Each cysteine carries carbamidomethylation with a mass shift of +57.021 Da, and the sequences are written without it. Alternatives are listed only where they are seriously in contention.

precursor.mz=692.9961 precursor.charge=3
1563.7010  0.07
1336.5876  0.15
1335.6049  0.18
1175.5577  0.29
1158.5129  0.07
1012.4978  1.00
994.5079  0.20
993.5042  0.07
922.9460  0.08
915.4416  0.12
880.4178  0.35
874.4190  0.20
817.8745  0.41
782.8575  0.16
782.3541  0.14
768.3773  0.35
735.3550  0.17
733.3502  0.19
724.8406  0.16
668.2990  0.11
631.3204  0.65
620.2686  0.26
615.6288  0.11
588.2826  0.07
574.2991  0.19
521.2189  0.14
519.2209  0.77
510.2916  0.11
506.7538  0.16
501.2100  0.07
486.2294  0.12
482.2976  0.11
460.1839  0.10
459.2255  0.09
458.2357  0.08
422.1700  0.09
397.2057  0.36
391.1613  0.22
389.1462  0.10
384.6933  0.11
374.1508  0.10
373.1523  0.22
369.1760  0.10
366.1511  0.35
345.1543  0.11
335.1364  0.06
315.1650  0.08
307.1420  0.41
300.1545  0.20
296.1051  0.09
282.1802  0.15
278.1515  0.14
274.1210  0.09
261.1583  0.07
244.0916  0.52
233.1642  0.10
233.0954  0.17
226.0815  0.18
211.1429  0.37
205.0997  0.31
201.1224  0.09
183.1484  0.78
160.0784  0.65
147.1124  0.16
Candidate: MTPLADLCYPFHGPAQMK (0.99)
Mods: only the fixed ones
Theoretical neutral mass: 2075.9631 Da
Bond coverage: 14 of 17
Protein's organism: Homo sapiens
Observed mass: 2075.966 Da
Fragment assignments: 147.1124 = y1+ | 278.1515 = y2+ | 574.2991 = y5+ | 631.3204 = y6+ | 768.3773 = y7+ | 384.6933 = y7++ | 915.4416 = y8+ | 1012.4978 = y9+ | 506.7538 = y9++ | 1175.5577 = y10+ | 588.2826 = y10++ | 1335.6049 = y11+ | 668.2990 = y11++ | 724.8406 = y12++ | 1563.7010 = y13+ | 782.3541 = y13++ | 817.8745 = y14++ | 874.4190 = y15++ | 922.9460 = y16++ | 615.6288 = y16+++ | 233.0954 = b2+ | 205.0997 = a2+ | 282.1802 = int. PLA | 300.1545 = int. LAD | 389.1462 = int. DLC | 397.2057 = int. PLAD | 460.1839 = int. ADLC | 510.2916 = int. PLADL | 782.8575 = y13++ iso1

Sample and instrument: Taxonomy: Homo sapiens. Sample details: material: urine; method: MStern blot, Q Exactive, 75 min gradient, DDA. The enzyme used for digestion was trypsin. Peptide fragmentation: HCD.